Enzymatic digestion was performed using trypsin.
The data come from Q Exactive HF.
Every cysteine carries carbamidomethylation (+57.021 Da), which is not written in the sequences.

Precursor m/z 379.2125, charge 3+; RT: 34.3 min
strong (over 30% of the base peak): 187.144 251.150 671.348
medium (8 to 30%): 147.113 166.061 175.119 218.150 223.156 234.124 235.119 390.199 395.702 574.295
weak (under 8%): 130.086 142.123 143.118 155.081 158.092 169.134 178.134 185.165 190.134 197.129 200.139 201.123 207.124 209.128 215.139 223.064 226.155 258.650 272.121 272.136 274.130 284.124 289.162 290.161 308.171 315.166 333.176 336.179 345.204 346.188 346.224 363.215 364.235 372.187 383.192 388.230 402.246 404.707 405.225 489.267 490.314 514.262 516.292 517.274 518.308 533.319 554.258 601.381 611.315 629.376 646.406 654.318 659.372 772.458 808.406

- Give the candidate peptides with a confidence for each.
  TIIHPGEVNR
Confidence: 0.99

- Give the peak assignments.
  [(155.081, "int PG"), (158.092, "y1-NH3"), (175.119, "y1"), (187.144, "a2"), (197.129, "b2-H2O"), (207.124, "int HP-CO"), (215.139, "b2"), (223.156, "int IH-CO"), (235.119, "int HP"), (251.150, "int IH"), (272.136, "y2-NH3"), (284.124, "int PGE"), (289.162, "y2"), (336.179, "y6++"), (364.235, "int IIH"), (383.192, "int PGEV"), (388.230, "y3"), (395.702, "y7-H2O++"), (404.707, "y7++"), (405.225, "int IHPG"), (517.274, "y4"), (574.295, "y5"), (654.318, "y6-NH3"), (671.348, "y6"), (808.406, "y7")]
Probably mixed in: KPHLGLVGDAK (3+, m/z 378.89): y1 147.113, y2 218.150, b2 226.155, y3 333.176, b3 363.215, y4 390.199, y5 489.267, b5 533.319, b6 646.406, y7 659.372, y8 772.458